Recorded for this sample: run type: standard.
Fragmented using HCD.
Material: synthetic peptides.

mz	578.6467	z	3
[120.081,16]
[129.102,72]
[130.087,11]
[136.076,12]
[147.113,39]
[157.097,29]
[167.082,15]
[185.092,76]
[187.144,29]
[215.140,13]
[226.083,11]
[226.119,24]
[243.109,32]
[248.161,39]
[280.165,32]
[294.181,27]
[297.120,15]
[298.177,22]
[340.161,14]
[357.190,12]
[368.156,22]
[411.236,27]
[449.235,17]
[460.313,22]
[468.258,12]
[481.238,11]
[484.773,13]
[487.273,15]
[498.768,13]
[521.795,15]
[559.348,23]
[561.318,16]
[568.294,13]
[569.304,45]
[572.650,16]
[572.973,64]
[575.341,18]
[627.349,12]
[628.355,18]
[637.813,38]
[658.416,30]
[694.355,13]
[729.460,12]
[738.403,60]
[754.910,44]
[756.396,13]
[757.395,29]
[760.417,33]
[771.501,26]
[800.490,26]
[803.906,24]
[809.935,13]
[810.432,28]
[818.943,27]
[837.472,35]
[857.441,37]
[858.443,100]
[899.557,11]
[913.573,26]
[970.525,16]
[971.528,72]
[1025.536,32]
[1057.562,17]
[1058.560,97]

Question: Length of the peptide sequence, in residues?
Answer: The peptide is 15 residues long.

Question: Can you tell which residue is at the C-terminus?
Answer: That is lysine (K).

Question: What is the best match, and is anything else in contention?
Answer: PQNKIQGMVYDLVTK
Match confidence: 99%

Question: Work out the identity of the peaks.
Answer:
- 129.102: y1-H2O
- 130.087: y1-NH3
- 136.076: Imm-Y
- 147.113: y1
- 226.119: b2
- 248.161: y2
- 340.161: b3
- 449.235: b8(2+)
- 460.313: y4
- 468.258: b4
- 498.768: b9(2+)
- 568.294: y10-H2O(2+)
- 572.973: precursor-NH3(3+)
- 575.341: y5
- 637.813: b11(2+)
- 694.355: b12(2+)
- 738.403: y6
- 754.910: y13(2+)
- 809.935: y14-H2O(2+)
- 810.432: y14-NH3(2+)
- 818.943: y14(2+)
- 837.472: y7
- 1025.536: y9

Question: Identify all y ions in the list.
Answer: y1, y2, y4, y5, y6, y7, y9, y13 and y14.

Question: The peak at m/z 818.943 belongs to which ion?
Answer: m/z 818.943 is identified as y14(2+), representing the last 14 residues (QNKIQGMVYDLVTK), charge 2+.

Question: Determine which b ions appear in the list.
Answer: b2, b3, b4, b8, b9, b11 and b12.